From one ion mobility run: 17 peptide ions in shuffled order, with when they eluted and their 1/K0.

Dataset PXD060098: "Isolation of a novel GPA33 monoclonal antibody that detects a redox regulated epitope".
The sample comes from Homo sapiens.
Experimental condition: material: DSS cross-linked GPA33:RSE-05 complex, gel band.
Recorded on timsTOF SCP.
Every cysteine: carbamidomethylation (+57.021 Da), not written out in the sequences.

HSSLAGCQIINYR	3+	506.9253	36.0	0.841
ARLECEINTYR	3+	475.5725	30.4	0.792
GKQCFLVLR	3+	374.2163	39.2	0.725
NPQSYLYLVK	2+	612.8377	48.9	0.915
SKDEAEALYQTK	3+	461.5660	24.6	0.786
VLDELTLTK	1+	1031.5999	43.0	1.331
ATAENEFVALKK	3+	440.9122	33.0	0.734
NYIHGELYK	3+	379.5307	27.9	0.757
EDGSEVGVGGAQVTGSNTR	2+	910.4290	27.5	1.066
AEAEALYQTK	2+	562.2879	25.6	0.882
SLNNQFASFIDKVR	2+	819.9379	58.7	1.066
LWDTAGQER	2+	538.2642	25.6	0.843
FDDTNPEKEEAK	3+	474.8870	18.8	0.828
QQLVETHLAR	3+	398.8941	27.9	0.741
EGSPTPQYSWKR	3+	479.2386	28.6	0.803
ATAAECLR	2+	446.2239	18.7	0.782
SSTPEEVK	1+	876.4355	13.9	1.352